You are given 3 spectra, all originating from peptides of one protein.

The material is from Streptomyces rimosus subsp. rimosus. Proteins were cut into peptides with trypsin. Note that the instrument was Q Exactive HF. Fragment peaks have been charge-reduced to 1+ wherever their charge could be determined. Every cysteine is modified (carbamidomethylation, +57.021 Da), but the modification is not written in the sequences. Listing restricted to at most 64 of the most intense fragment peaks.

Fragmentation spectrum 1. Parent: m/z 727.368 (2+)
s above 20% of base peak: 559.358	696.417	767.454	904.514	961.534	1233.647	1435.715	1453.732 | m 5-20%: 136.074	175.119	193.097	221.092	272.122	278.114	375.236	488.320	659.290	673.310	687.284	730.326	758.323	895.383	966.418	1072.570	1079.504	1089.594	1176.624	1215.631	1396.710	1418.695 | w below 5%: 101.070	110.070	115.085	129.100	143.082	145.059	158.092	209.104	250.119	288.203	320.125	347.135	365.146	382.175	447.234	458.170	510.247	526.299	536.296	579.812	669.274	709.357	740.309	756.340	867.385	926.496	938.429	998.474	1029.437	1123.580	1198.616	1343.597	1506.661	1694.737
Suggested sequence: GYGSQGHAHALSLR - almost certain, 99%
What each peak is: 1453.732 parent+, 961.534 y9+, 767.454 y7+, 696.417 y6+, 1233.647 y12+, 904.514 y8+, 559.358 y5+, 175.119 y1+, 1176.624 y11+, 193.097 a2+, 375.236 y3+, 488.320 y4+, 1072.570 y10-NH3+, 1089.594 y10+, 136.074 Y immonium, 1215.631 y12-H2O+, 758.323 b8+, 221.092 b2+, 659.290 a7+, 687.284 b7+, 278.114 b3+, 895.383 b9+, 1396.710 y13+, 966.418 b10+, 730.326 a8+, 1079.504 b11+, 110.070 H immonium, 288.203 y2+, 250.119 a3+, 101.070 Q immonium, 867.385 a9+, 536.296 y10-H2O++, 740.309 b8-H2O+, 209.104 internal HA, 365.146 b4+, 669.274 b7-H2O+, 347.135 b4-H2O+, 158.092 y1-NH3+, 938.429 a10+, 579.812 y11-H2O++

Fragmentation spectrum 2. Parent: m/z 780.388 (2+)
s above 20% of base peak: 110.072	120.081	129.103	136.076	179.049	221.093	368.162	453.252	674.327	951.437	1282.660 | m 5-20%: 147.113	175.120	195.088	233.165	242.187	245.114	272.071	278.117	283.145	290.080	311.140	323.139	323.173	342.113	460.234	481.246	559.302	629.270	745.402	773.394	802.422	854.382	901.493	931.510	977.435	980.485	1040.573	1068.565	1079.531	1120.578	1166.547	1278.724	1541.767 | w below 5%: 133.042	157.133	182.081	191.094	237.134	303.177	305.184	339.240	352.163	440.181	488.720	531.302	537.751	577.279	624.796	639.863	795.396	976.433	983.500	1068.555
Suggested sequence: YGFIKPPQHVDVC - almost certain, 99%
What each peak is: 951.437 y8+, 368.162 b3+, 120.081 F immonium, 1282.660 b11+, 110.072 H immonium, 674.327 internal PPQHVD, 179.049 y1+, 136.076 Y immonium, 221.093 b2+, 453.252 a4+, 1079.531 y9+, 559.302 internal PPQHV, 931.510 b8+, 460.234 internal PPQH, 242.187 internal IK, 1068.565 b9+, 481.246 b4+, 854.382 y7+, 629.270 y5+, 278.117 y2+, 323.173 internal PPQ, 1040.573 a9+, 352.163 internal HVD, 237.134 internal HV, 339.240 internal IKP, 133.042 C(cam) immonium

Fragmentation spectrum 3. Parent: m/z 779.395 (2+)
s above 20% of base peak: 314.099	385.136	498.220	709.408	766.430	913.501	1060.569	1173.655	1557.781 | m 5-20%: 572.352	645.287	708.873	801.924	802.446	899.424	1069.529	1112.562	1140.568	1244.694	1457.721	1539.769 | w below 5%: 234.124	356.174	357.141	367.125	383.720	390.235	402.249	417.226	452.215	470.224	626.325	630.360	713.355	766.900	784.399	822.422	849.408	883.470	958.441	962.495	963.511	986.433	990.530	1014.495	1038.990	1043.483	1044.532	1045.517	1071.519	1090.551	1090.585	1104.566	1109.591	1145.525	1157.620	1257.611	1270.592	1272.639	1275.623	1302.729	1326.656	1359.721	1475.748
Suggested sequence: [+26.0157]-DGDALFFGHGLNIR - highly likely, 85%
What each peak is: 1557.781 parent+, 1060.569 y9+, 385.136 b4+, 913.501 y8+, 766.430 y7+, 314.099 b3+, 498.220 b5+, 1173.655 y10+, 709.408 y6+, 572.352 y5+, 1244.694 y11+, 645.287 b6+, 708.873 y13++, 357.141 a4+, 402.249 y3+, 986.433 b9+, 958.441 a9+, 383.720 y7++, 1359.721 y12+, 367.125 b4-H2O+, 470.224 a5+, 1270.592 b12+

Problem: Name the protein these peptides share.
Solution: Ketol-acid reductoisomerase (NADP(+)) (ilvC, A0ABY3YYL1).

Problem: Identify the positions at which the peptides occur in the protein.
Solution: GYGSQGHAHALSLR (24-37), DGDALFFGHGLNIR (100-113), YGFIKPPQHVDVC (114-126).

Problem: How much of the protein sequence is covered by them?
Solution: Residues covered: 41; residues in the protein: 332; coverage: 12%.